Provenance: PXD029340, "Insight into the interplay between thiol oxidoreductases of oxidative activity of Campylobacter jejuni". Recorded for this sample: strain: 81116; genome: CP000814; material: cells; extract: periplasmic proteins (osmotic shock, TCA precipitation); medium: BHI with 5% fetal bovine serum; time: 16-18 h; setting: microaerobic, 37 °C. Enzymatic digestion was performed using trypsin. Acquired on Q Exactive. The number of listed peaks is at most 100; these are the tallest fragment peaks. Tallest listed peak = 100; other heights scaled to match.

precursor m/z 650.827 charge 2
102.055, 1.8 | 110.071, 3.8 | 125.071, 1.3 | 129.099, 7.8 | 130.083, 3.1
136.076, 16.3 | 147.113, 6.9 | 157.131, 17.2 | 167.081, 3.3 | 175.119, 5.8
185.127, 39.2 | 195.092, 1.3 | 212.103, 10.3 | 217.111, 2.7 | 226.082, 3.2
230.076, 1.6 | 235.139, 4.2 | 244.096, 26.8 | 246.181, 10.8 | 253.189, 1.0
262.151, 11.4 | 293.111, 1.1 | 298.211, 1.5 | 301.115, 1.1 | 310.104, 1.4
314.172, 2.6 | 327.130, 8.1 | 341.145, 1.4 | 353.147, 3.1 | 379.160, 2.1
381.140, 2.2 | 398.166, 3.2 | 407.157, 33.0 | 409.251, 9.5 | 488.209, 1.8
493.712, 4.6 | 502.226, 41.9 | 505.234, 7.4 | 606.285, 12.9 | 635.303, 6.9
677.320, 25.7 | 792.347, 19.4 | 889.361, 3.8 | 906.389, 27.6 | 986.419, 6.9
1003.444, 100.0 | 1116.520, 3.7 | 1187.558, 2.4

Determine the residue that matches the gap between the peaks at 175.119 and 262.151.
Peak-to-peak difference 87.032; matches serine (S), residue mass 87.032.

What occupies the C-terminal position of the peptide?
R = arginine.

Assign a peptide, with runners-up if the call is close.
IAIPNDATNESR
Certainty: firm

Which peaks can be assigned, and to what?
175.119 = y1+, 262.151 = y2+, 505.234 = y4+, 606.285 = y5+, 677.320 = y6+, 792.347 = y7+, 906.389 = y8+, 1003.444 = y9+, 502.226 = y9++, 1116.520 = y10+, 1187.558 = y11+, 185.127 = b2+, 298.211 = b3+, 488.209 = y4-NH3+, 889.361 = y8-NH3+, 986.419 = y9-NH3+, 493.712 = y9-NH3++, 157.131 = a2+, 212.103 = int PN, 230.076 = int ND, 301.115 = int NDA, 327.130 = int PND, 398.166 = int PNDA, 102.055 = E immonium

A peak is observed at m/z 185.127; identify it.
Assignment for m/z 185.127: b2+, i.e. the first 2 residues (IA), charge 1+.

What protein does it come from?
MetQ/NlpA family ABC transporter substrate-binding protein (F0O96_07850, A0A6C7STS5), residues 123 to 134; the same sequence is also encoded elsewhere (other genes: 31).